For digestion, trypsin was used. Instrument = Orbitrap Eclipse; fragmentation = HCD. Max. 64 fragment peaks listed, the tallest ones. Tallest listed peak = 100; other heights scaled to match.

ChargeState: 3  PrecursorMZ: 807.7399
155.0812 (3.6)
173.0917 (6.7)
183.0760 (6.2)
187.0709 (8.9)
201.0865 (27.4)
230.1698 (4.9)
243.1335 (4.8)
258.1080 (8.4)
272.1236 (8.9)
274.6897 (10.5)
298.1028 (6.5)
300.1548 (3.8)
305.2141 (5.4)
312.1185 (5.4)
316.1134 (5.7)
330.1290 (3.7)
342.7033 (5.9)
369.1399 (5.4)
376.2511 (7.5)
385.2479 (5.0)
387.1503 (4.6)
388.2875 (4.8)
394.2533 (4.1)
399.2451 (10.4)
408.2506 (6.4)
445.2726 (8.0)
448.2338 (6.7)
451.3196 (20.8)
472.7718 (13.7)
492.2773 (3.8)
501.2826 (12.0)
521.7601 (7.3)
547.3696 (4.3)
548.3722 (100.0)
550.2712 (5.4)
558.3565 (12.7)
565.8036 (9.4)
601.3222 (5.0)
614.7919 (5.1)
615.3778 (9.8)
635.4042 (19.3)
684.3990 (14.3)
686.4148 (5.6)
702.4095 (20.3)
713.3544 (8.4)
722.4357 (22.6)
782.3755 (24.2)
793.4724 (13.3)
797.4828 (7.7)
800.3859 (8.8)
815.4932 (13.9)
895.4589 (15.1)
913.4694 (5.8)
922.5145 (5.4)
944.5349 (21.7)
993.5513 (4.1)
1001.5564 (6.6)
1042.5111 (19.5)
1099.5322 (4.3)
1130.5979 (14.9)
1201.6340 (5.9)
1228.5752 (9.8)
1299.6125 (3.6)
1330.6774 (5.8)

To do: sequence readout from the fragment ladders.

Precursor at m/z 807.7399 and 3+, hence neutral mass 2420.198 Da.

y ladder, starting at 19.018 for water plus a proton, read from the C-terminus:
y1 451.3196: +432.3018 = K(+304.21)
y2 548.3722: +97.0526 = P
y3 635.4042: +87.0320 = S
y4 722.4357: +87.0315 = S
y5 793.4724: +71.0367 = A
y6 922.5145: +129.0421 = E
y7 993.5513: +71.0368 = A
Subtract the last y ion from the whole peptide (MH+): 1427.65 = an open gap

b series, read from the N-terminus, starting from a proton (1.007):
b1 376.2511: +375.2438 = A with the terminal +304.21
b(n) 713.3544: +337.1033 = an open gap
b(n) 800.3859: +87.0315 = S
b(n) 913.4694: +113.0835 = L/I
b(n) 1042.5111: +129.0417 = E
b(n) 1099.5322: +57.0211 = G
b(n) 1228.5752: +129.0430 = E
b(n) 1299.6125: +71.0373 = A

b 1299.6125 plus y 993.5513 differs from the neutral mass plus two protons by 129.05 = E

Combined: [TMTpro]-A{337.1033}SLEGEAEAEASSPK[TMTpro]. These steps give only the mass of each gap. Read L as L or I.

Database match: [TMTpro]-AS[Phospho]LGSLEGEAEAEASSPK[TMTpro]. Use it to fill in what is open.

337.1033: S[Phospho]LG, 337.104 by calculation
The whole peptide comes to 2420.197 Da, against 2420.198 measured.

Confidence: very strong
Fragment ions: 548.3722 is y2 | 201.0865 is int EA | 782.3755 is b5-H2O | 722.4357 is y4 | 944.5349 is b7-H3PO4 | 451.3196 is y1 | 702.4095 is b5-H3PO4 | 1042.5111 is b7 | 635.4042 is y3 | 895.4589 is b6-H2O | 1130.5979 is b9-H3PO4 | 815.4932 is b6-H3PO4 | 793.4724 is y5 | 558.3565 is b3-H3PO4 | 274.6897 is y2++ | 1228.5752 is b9 | 615.3778 is b4-H3PO4 | 272.1236 is int AEA | 187.0709 is int EG | 800.3859 is b5 | 258.1080 is int GEA | 713.3544 is b4 | 445.2726 is b2-H3PO4 | 376.2511 is b1 | 173.0917 is int EA-CO | 1001.5564 is b8-H3PO4 | 298.1028 is int EGE-H2O | 183.0760 is int EA-H2O | 1201.6340 is b10-H3PO4 | 1330.6774 is b11-H3PO4 | 913.4694 is b6 | 316.1134 is int EGE | 922.5145 is y6 | 305.2141 is cleaved tag | 312.1185 is int EAE-H2O | 243.1335 is int LE | 387.1503 is int EGEA | 1099.5322 is b8 | 993.5513 is y7 | 300.1548 is int LEG | 330.1290 is int EAE | 1299.6125 is b10